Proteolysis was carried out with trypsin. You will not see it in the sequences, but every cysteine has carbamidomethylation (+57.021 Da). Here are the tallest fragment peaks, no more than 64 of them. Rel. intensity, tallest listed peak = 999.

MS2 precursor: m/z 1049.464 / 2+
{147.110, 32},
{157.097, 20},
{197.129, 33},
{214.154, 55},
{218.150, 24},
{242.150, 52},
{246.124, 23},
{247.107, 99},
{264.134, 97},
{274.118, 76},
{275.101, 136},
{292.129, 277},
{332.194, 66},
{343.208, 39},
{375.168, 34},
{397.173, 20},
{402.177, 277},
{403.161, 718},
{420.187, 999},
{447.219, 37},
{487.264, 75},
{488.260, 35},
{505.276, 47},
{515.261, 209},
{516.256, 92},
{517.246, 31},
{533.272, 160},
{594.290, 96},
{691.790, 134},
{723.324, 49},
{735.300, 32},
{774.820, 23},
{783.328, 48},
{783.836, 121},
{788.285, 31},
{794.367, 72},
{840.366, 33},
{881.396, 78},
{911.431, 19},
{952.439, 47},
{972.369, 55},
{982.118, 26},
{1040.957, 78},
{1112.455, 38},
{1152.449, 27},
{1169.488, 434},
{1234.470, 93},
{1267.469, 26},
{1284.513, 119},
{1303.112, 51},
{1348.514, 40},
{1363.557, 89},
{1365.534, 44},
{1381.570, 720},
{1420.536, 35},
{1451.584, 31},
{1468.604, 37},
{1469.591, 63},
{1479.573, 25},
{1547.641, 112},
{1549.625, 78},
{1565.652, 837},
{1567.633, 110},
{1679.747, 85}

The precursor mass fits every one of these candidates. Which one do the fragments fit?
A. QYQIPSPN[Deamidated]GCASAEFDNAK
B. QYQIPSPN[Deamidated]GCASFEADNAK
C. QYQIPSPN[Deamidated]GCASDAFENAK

A fits best.

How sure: high, 99%
Annotated peaks: [(214.154, "int QI-CO"), (218.150, "y_2"), (242.150, "int QI"), (264.134, "a_2"), (274.118, "b_2-H2O"), (275.101, "b_2-NH3"), (292.129, "b_2"), (332.194, "y_3"), (397.173, "int PSPN[Deamidated]"), (402.177, "b_3-H2O"), (403.161, "b_3-NH3"), (420.187, "b_3"), (447.219, "y_4"), (505.276, "a_4"), (515.261, "b_4-H2O"), (533.272, "b_4"), (594.290, "y_5"), (723.324, "y_6"), (774.820, "y_15-NH3 2+"), (783.328, "y_15 2+"), (794.367, "y_7"), (881.396, "y_8"), (911.431, "b_8-H2O"), (952.439, "y_9"), (1040.957, "prec-NH3 2+"), (1112.455, "y_10"), (1152.449, "y_11-NH3"), (1169.488, "y_11"), (1284.513, "y_12"), (1363.557, "y_13-H2O"), (1381.570, "y_13"), (1451.584, "y_14-NH3"), (1468.604, "y_14"), (1547.641, "y_15-H2O"), (1565.652, "y_15")]